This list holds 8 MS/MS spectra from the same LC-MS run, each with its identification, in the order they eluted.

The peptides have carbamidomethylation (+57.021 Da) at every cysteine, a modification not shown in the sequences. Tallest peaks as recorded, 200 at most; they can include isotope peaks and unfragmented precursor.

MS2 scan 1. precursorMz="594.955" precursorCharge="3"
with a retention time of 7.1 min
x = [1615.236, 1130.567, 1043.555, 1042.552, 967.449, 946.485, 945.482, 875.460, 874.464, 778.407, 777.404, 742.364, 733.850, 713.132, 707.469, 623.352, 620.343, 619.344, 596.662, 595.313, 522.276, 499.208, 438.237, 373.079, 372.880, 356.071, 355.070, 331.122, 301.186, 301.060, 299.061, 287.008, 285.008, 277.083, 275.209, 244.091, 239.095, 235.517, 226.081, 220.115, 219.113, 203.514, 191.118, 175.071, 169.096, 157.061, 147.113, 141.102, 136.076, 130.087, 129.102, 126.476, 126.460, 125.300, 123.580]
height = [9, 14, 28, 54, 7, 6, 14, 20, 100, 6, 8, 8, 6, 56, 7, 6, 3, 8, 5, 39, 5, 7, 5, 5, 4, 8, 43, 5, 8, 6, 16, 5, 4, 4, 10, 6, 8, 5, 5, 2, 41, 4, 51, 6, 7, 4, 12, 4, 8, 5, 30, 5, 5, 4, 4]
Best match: FASSSSSSPAPSAGSAEKK, 0.90
Peak labels: 147.113 [y1], 275.209 [y2], 619.344 [y6], 777.404 [y8], 874.464 [y9], 945.482 [y10], 1042.552 [y11], 219.113 [b2], 129.102 [y1-H2O], 130.087 [y1-NH3], 191.118 [a2], 141.102 [internal PA-CO], 157.061 [internal SS-H2O], 169.096 [internal PA], 175.071 [internal SS], 220.115 [b2+i], 620.343 [y6+i], 778.407 [y8+i], 875.460 [y9+i], 946.485 [y10+i], 1043.555 [y11+i]

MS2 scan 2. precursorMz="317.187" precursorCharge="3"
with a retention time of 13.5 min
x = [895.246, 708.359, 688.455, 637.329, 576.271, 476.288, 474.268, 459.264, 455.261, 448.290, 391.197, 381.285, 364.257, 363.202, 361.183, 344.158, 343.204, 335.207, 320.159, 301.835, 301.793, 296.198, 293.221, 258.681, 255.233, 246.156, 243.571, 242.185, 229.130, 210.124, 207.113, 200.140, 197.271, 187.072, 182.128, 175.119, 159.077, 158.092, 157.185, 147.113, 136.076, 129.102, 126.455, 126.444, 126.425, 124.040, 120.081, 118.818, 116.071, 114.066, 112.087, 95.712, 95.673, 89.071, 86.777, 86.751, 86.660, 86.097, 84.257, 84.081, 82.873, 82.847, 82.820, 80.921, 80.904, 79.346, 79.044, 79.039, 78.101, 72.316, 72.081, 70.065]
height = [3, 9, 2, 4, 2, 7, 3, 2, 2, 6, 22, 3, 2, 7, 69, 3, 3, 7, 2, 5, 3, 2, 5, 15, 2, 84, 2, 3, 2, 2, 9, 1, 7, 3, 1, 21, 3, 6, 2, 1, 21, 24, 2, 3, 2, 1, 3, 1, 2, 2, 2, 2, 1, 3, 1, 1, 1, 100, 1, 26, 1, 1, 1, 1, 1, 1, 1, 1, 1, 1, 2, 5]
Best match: LKAYLDAR, 0.98
Peak labels: 175.119 [y1], 246.156 [y2], 361.183 [y3], 474.268 [y4], 637.329 [y5], 242.185 [b2], 476.288 [b4], 158.092 [y1-NH3], 229.130 [y2-NH3], 344.158 [y3-NH3], 296.198 [b3-NH3], 459.264 [b4-NH3], 448.290 [a4], 159.077 [internal DA-CO], 187.072 [internal DA], 200.140 [internal KA], 363.202 [internal KAY], 84.081 [immonium K-NH3], 86.097 [immonium L/I], 112.087 [immonium R-NH3], 136.076 [immonium Y]

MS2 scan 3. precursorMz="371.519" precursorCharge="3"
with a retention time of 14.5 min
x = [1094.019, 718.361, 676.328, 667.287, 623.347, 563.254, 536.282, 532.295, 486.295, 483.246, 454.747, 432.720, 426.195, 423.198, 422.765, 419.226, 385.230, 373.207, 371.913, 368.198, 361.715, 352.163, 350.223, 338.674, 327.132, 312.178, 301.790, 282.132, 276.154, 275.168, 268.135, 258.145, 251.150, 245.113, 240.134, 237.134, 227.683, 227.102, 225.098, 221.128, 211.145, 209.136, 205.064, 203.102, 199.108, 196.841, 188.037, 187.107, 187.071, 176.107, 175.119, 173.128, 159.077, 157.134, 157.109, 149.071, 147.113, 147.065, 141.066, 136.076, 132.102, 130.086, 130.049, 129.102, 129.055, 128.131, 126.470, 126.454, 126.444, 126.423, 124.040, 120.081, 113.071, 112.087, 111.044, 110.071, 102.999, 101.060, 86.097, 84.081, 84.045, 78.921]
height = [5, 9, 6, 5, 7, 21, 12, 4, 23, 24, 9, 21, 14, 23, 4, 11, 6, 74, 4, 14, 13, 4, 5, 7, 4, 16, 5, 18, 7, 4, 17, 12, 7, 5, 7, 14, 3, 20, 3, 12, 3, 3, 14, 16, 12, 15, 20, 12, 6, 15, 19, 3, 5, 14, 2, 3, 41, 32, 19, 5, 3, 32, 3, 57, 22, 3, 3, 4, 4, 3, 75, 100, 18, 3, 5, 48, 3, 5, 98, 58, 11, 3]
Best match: GM(ox)ADVHLPEK, 0.99
Peak labels: 147.113 [y1], 276.154 [y2], 373.207 [y3], 187.107 [y3^2], 486.295 [y4], 623.347 [y5], 312.178 [y5^2], 361.715 [y6^2], 419.226 [y7^2], 454.747 [y8^2], 205.064 [b2], 129.102 [y1-H2O], 130.086 [y1-NH3], 258.145 [y2-H2O], 141.066 [b2-CH4SO], 327.132 [b4-CH4SO], 426.195 [b5-CH4SO], 563.254 [b6-CH4SO], 352.163 [internal DVH], 423.198 [internal ADVH], 84.045 [immonium E-H2O], 84.081 [immonium K-NH3], 86.097 [immonium L/I], 110.071 [immonium H]

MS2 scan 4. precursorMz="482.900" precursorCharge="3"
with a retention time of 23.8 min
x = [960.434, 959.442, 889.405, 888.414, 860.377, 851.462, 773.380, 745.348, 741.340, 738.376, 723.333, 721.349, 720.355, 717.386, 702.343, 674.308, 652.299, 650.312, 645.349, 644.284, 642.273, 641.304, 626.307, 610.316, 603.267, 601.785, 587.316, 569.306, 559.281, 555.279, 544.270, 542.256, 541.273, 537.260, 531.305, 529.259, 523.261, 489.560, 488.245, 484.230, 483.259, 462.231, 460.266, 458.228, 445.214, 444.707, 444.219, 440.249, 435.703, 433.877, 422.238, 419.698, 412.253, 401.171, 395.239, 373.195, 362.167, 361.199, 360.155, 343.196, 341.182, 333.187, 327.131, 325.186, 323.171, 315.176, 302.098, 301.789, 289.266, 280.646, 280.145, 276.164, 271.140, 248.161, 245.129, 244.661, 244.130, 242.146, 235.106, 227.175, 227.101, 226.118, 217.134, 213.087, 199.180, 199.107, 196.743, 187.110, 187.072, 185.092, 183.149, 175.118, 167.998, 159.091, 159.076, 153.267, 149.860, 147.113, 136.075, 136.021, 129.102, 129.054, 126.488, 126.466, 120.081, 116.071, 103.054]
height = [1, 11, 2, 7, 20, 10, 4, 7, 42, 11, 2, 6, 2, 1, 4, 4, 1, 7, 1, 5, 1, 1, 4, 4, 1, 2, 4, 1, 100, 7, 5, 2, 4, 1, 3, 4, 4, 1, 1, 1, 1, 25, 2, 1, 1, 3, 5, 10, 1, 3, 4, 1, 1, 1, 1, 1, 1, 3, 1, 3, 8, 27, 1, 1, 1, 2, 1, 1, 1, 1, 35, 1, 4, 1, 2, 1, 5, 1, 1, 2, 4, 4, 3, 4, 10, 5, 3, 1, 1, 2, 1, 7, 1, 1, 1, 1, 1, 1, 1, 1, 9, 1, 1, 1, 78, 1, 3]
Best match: FPDKVDADPEGTR, 0.99
Peak labels: 175.118 [y1], 276.164 [y2], 333.187 [y3], 462.231 [y4], 559.281 [y5], 280.145 [y5^2], 674.308 [y6], 745.348 [y7], 860.377 [y8], 959.442 [y9], 544.270 [y10^2], 601.785 [y11^2], 650.312 [y12^2], 433.877 [y12^3], 245.129 [b2], 360.155 [b3], 488.245 [b4], 587.316 [b5], 702.343 [b6], 773.380 [b7], 888.414 [b8], 444.707 [b8^2], 315.176 [y3-H2O], 444.219 [y4-H2O], 541.273 [y5-H2O], 542.256 [y5-NH3], 271.140 [y5-H2O^2], 641.304 [y12-H2O^2], 569.306 [b5-H2O], 435.703 [b8-H2O^2], 217.134 [a2], 159.076 [internal GT], 185.092 [internal PD-CO], 187.072 [internal DA], 199.107 [internal PE-CO], 213.087 [internal PD], 227.101 [internal PE], 244.130 [internal DK], 302.098 [internal DAD], 341.182 [internal PDK], 343.196 [internal DKV], 440.249 [internal PDKV], 555.279 [internal PDKVD], 120.081 [immonium F], 280.646 [y5^2+i]
Likely interfering peptide: ILQNTFTK, 2+, precursor 482.78. Ions: 147.113 [y1], 227.175 [b2], 248.161 [y2], 610.316 [y5], 717.386 [b6], 738.376 [y6], 851.462 [y7]

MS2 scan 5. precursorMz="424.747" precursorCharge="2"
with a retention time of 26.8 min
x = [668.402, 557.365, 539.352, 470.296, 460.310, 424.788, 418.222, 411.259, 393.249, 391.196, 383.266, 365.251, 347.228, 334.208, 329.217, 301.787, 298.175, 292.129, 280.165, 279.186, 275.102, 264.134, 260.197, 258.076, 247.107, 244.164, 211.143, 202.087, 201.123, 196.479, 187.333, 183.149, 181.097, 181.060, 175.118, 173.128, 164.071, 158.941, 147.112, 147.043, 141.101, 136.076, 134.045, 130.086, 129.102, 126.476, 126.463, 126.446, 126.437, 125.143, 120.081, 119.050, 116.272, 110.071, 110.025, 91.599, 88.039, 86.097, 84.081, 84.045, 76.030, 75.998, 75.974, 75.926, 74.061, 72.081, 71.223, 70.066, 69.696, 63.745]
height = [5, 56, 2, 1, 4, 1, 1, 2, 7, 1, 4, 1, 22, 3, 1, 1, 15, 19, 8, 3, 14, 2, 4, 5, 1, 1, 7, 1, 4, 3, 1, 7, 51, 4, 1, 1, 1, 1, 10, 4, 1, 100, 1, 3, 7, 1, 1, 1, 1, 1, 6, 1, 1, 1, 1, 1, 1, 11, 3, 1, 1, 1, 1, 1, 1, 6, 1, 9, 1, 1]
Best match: YQPISIK, 0.99
Peak labels: 147.112 [y1], 260.197 [y2], 347.228 [y3], 460.310 [y4], 557.365 [y5], 279.186 [y5^2], 292.129 [b2], 129.102 [y1-H2O], 130.086 [y1-NH3], 329.217 [y3-H2O], 539.352 [y5-H2O], 668.402 [y6-NH3], 334.208 [y6-H2O^2], 275.102 [b2-NH3], 264.134 [a2], 173.128 [internal IS-CO], 183.149 [internal PI-CO], 201.123 [internal IS], 211.143 [internal PI], 280.165 [internal PIS-H2O], 298.175 [internal PIS], 411.259 [internal PISI], 70.066 [immonium P], 84.045 [immonium Q-NH3], 84.081 [immonium K-NH3], 86.097 [immonium L/I], 136.076 [immonium Y]

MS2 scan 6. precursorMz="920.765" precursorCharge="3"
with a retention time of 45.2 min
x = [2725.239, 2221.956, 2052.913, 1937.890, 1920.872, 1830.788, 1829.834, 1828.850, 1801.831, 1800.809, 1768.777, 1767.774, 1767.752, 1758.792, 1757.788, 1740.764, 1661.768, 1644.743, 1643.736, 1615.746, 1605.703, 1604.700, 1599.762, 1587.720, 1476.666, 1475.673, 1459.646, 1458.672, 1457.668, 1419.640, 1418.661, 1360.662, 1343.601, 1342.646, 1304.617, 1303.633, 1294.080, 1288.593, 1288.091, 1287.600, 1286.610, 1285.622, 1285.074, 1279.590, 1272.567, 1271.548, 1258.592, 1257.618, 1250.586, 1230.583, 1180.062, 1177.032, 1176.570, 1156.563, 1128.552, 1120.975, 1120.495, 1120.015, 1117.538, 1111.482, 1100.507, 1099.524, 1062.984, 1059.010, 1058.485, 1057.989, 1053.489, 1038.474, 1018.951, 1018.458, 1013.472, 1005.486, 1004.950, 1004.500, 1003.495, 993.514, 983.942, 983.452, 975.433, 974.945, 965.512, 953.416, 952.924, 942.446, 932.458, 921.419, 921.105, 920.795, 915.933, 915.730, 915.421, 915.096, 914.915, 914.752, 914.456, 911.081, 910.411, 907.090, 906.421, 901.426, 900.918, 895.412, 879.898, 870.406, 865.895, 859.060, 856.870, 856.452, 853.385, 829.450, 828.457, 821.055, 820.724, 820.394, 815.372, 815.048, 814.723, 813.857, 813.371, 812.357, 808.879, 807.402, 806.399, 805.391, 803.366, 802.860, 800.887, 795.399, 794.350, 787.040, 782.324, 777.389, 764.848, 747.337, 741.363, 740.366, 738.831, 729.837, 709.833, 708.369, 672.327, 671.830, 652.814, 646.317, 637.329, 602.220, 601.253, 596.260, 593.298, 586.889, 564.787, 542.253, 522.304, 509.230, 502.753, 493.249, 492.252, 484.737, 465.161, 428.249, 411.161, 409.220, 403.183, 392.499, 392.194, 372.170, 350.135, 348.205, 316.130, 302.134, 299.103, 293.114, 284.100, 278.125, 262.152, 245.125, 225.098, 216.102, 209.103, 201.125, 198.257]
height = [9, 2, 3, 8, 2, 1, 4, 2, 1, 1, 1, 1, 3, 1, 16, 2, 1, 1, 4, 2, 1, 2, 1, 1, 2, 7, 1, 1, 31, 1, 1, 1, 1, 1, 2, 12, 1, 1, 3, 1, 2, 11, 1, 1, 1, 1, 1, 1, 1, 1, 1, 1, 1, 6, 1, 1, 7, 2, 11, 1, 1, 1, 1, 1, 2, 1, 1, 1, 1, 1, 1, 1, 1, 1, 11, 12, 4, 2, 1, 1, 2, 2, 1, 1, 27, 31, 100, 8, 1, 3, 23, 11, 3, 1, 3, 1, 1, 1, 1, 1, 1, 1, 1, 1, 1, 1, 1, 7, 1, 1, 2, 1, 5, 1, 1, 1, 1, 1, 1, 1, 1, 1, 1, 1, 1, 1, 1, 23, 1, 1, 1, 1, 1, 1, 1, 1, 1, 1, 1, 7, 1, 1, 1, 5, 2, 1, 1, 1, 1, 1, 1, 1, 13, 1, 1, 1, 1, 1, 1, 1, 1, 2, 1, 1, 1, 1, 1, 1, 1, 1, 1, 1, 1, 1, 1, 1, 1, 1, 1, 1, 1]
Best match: SVDTSRPIHYEGDWNAHSADIFSR, 0.99
Peak labels: 262.152 [y2], 409.220 [y3], 522.304 [y4], 637.329 [y5], 708.369 [y6], 795.399 [y7], 932.458 [y8], 1003.495 [y9], 1117.538 [y10], 1303.633 [y11], 1418.661 [y12], 709.833 [y12^2], 1475.673 [y13], 1604.700 [y14], 802.860 [y14^2], 1767.774 [y15], 952.924 [y16^2], 1057.989 [y18^2], 820.394 [y21^3], 302.134 [b3], 403.183 [b4], 646.317 [b6], 856.452 [b8], 993.514 [b9], 1156.563 [b10], 1285.622 [b11], 1342.646 [b12], 671.830 [b12^2], 1457.668 [b13], 1643.736 [b14], 1757.788 [b15], 1828.850 [b16], 914.915 [b16^2], 983.452 [b17^2], 2052.913 [b18], 245.125 [y2-NH3], 392.194 [y3-NH3], 777.389 [y7-H2O], 914.456 [y8-H2O], 915.421 [y8-NH3], 493.249 [y9-H2O^2], 1099.524 [y10-H2O], 1100.507 [y10-NH3], 794.350 [y14-NH3^2], 813.371 [b14-H2O^2], 813.857 [b14-NH3^2], 1740.764 [b15-NH3], 870.406 [b15-H2O^2], 974.945 [b17-NH3^2], 1018.458 [b18-NH3^2], 1053.489 [b19-H2O^2], 2221.956 [b20-NH3], 1111.482 [b20-NH3^2], 1285.074 [b23-NH3^2], 828.457 [a8], 965.512 [a9], 1257.618 [a11], 1615.746 [a14], 914.752 [precursor-H2O^3], 915.096 [precursor-NH3^3], 209.103 [internal AH], 225.098 [internal HS], 293.114 [internal YE], 348.205 [internal PIH], 350.135 [internal YEG], 372.170 [internal WNA], 411.161 [internal HSAD], 465.161 [internal YEGD], 509.230 [internal WNAH], 1004.500 [y9+i], 1458.672 [b13+i], 1476.666 [y13+i], 1605.703 [y14+i], 1644.743 [b14+i], 1758.792 [b15+i], 1768.777 [y15+i]

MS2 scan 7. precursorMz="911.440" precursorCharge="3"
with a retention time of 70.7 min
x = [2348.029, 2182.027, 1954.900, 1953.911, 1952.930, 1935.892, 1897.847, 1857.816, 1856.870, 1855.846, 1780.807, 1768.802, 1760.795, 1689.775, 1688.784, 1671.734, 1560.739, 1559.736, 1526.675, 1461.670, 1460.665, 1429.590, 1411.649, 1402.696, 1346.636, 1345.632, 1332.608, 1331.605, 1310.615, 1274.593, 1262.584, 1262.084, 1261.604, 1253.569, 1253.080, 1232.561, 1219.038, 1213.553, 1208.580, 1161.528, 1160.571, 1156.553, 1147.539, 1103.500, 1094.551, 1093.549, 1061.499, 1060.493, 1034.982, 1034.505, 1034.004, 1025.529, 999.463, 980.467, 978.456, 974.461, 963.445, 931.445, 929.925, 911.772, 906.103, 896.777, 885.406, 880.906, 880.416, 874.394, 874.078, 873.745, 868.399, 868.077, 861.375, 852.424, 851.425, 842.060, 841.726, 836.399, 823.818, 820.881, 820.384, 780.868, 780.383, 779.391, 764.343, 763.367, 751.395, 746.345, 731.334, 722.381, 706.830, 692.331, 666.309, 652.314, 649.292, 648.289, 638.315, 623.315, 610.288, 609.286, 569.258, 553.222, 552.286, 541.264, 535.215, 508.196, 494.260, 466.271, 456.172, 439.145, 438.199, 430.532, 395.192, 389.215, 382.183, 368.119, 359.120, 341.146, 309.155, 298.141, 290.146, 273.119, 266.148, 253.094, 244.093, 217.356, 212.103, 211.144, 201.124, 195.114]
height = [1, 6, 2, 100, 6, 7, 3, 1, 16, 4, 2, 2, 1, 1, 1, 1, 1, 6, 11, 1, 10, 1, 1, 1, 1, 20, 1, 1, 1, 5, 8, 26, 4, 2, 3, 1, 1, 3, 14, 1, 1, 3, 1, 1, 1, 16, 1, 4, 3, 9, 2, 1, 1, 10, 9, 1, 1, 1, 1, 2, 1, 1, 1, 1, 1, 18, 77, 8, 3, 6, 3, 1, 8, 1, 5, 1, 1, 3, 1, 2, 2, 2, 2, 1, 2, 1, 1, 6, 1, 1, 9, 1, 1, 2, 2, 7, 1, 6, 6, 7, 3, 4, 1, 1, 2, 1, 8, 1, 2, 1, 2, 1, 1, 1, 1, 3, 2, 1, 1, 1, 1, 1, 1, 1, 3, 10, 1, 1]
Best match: LPPNEDLPPAEVDHDLEEVAYVDR, 0.99
Peak labels: 290.146 [y2], 389.215 [y3], 195.114 [y3^2], 623.315 [y5], 722.381 [y6], 851.425 [y7], 980.467 [y8], 1093.549 [y9], 1208.580 [y10], 1345.632 [y11], 1460.665 [y12], 1559.736 [y13], 1688.784 [y14], 880.416 [y15^2], 1856.870 [y16], 1953.911 [y17], 1034.004 [y18^2], 2182.027 [y19], 873.745 [y23^3], 211.144 [b2], 666.309 [b6], 779.391 [b7], 820.384 [b15^2], 273.119 [y2-NH3], 963.445 [y8-NH3], 1671.734 [y14-NH3], 1935.892 [y17-H2O], 1147.539 [y20-NH3^2], 1253.080 [y22-NH3^2], 1156.553 [b11-NH3], 638.315 [a6], 751.395 [a7], 212.103 [internal PN], 244.093 [internal NE], 253.094 [internal DH], 266.148 [internal PPA], 298.141 [internal PAE], 309.155 [internal PPN], 341.146 [internal PNE], 359.120 [internal NED], 368.119 [internal DHD], 395.192 [internal PPAE], 438.199 [internal PPNE], 456.172 [internal PNED], 494.260 [internal PPAEV], 553.222 [internal PPNED], 569.258 [internal PNEDL], 609.286 [internal PPAEVD], 649.292 [internal PAEVDH], 610.288 [internal PPAEVD+i], 852.424 [y7+i], 1094.551 [y9+i], 1346.636 [y11+i], 1461.670 [y12+i], 1560.739 [y13+i], 1689.775 [y14+i], 1954.900 [y17+i]

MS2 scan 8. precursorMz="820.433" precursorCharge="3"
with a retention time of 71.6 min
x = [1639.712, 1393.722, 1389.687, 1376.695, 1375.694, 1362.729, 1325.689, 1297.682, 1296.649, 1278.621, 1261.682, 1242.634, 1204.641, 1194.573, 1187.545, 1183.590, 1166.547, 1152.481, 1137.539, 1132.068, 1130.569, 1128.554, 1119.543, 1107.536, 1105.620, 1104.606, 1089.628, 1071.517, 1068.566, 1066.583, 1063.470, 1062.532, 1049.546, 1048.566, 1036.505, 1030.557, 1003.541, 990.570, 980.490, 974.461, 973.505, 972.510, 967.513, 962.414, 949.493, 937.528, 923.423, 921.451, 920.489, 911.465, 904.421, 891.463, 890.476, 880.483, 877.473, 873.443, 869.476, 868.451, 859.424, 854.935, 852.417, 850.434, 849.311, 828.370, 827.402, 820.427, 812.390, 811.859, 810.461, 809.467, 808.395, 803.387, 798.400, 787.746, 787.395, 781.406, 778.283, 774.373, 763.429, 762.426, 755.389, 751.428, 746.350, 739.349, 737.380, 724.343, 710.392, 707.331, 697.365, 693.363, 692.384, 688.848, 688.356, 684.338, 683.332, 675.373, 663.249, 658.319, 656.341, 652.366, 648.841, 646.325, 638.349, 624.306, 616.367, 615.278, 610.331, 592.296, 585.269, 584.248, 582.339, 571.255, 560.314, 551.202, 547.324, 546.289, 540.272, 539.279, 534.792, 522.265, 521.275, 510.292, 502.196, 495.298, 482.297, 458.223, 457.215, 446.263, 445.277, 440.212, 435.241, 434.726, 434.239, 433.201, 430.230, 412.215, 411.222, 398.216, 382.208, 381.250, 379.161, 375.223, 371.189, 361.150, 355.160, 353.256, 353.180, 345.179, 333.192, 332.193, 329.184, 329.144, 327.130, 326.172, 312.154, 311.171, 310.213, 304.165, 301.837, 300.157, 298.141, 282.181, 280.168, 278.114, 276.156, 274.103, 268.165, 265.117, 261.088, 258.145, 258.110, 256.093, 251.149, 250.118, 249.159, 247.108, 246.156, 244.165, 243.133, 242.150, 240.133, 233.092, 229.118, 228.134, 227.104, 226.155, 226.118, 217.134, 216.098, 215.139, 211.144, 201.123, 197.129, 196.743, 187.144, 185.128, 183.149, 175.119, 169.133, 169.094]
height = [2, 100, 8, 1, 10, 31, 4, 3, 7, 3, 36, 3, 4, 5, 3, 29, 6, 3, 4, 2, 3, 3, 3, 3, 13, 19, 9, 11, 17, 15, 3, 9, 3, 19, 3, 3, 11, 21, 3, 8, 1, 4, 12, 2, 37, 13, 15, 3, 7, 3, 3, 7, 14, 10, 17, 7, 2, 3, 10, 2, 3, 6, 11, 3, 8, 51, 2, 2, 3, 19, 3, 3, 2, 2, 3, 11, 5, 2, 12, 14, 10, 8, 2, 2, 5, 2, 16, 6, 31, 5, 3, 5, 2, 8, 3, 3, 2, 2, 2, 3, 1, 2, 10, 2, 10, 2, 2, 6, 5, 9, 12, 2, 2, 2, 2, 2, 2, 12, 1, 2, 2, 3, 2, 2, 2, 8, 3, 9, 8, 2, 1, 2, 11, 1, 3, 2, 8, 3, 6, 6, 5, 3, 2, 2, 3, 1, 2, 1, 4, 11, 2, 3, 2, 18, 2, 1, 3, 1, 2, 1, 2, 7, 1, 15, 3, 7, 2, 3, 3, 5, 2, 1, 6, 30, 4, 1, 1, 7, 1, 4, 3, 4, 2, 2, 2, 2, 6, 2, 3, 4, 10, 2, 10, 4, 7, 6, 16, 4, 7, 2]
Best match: VPLAEQLESVPIDMQVQHLGQK, 0.90
Peak labels: 332.193 [y3], 445.277 [y4], 582.339 [y5], 710.392 [y6], 809.467 [y7], 937.528 [y8], 1068.566 [y9], 534.792 [y9^2], 1183.590 [y10], 592.296 [y10^2], 1296.649 [y11], 648.841 [y11^2], 1393.722 [y12], 697.365 [y12^2], 854.935 [y15^2], 911.465 [y16^2], 197.129 [b2], 310.213 [b3], 381.250 [b4], 510.292 [b5], 638.349 [b6], 751.428 [b7], 880.483 [b8], 967.513 [b9], 1066.583 [b10], 258.145 [y2-NH3], 693.363 [y6-NH3], 920.489 [y8-NH3], 1166.547 [y10-NH3], 1375.694 [y12-H2O], 688.356 [y12-H2O^2], 688.848 [y12-NH3^2], 781.406 [y14-H2O^2], 949.493 [b9-H2O], 1048.566 [b10-H2O], 1049.546 [b10-NH3], 169.133 [a2], 353.256 [a4], 482.297 [a5], 183.149 [internal PL-CO], 185.128 [internal LA], 201.123 [internal ID-CO], 211.144 [internal PL], 215.139 [internal LE-CO], 228.134 [internal QV], 229.118 [internal ID], 242.150 [internal QL], 243.133 [internal LE], 251.149 [internal HL], 258.110 [internal EQ], 282.181 [internal PLA], 326.172 [internal PID], 329.144 [internal AEQ], 411.222 [internal PLAE], 457.215 [internal PIDM], 458.223 [internal QLES], 539.279 [internal PLAEQ], 585.269 [internal PIDMQ], 652.366 [internal PLAEQL], 684.338 [internal PIDMQV], 1376.695 [y12-H2O+i]

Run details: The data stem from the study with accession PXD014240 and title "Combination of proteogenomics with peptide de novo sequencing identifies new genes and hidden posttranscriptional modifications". The biological material was derived from Sordaria macrospora. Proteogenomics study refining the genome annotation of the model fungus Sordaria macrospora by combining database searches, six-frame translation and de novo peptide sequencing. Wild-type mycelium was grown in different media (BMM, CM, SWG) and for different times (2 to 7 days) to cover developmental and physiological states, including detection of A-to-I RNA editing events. Recorded for this sample: strain: R19027 (wild type); genotype: wild type; genome: PRJNA391581; material: mycelium; time: 7 days; medium: BMM liquid medium; method: trypsin digestion, pH 8. Protease: trypsin.